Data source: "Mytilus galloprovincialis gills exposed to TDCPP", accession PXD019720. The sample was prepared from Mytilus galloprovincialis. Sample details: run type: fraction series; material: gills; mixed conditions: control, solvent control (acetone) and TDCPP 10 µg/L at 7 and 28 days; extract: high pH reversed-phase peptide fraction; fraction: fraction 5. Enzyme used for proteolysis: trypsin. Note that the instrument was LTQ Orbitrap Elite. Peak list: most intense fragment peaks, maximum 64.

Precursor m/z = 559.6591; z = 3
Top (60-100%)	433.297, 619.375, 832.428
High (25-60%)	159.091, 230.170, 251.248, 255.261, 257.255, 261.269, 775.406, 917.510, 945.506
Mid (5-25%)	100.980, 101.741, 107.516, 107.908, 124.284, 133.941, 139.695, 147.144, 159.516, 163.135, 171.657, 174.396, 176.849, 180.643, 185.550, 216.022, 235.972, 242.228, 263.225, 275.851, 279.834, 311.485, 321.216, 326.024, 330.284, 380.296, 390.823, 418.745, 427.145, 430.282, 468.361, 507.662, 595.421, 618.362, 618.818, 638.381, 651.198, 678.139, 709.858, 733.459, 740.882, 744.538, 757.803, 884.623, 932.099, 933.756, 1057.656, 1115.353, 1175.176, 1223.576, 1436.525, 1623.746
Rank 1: [TMT6plex]-TVETDGLIWGK[TMT6plex], confident
Formula: C71[13C]8H127N15[15N]2O22
Calculated mass: 1675.9551 Da
Share of listed intensity explained: 40%
Cleavages seen: 6 of 10
Species: Mytilus galloprovincialis
Neutral mass: 1675.955 Da
Order not shown by the fragments: T1-V2, E3-D5, G10-K11
Marked peaks: 159.091: imm W, 230.170: tag ion, 430.282: b2, 433.297: y2, 619.375: y3, 775.406: b5, 832.428: b6, 917.510: a7, 945.506: b7